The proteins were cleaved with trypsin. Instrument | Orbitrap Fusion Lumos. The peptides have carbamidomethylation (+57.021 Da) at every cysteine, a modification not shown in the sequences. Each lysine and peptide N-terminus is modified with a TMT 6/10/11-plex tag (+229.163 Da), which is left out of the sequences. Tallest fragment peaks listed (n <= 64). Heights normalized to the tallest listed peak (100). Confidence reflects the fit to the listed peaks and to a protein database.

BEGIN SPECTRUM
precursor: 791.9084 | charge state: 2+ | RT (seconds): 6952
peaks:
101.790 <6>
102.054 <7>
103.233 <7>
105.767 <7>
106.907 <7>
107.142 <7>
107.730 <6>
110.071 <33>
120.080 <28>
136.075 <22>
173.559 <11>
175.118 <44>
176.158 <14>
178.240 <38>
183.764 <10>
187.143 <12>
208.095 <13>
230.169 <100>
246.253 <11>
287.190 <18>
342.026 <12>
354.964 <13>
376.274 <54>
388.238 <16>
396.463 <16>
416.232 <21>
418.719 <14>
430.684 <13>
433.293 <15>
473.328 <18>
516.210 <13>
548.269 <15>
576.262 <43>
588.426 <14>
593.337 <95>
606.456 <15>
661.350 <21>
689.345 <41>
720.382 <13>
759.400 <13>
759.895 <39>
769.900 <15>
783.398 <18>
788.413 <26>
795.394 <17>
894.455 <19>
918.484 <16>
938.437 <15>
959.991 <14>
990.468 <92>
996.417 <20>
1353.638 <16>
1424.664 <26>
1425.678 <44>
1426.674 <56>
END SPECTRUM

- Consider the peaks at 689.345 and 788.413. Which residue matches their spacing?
  The match is valine (V): gap 99.068, residue mass 99.068.

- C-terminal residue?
  R, arginine.

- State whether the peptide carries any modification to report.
  No, none.

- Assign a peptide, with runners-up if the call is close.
  GECIVSDFTIGR [confident]

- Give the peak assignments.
  immonium E (102.05), immonium F (120.08), y1 (175.12), tag ion (230.17), b1 (287.19), a2 (388.24), b2 (416.23), a3 (548.27), b3 (576.26), y5 (593.34), a4 (661.35), b4 (689.35), b5 (788.41), y7 (795.39), y8 (894.46), b7 (990.47)

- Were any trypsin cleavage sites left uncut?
  The peptide contains none.

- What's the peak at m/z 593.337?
  Peak m/z 593.337 -> y5: the last 5 residues (FTIGR), charge 1+.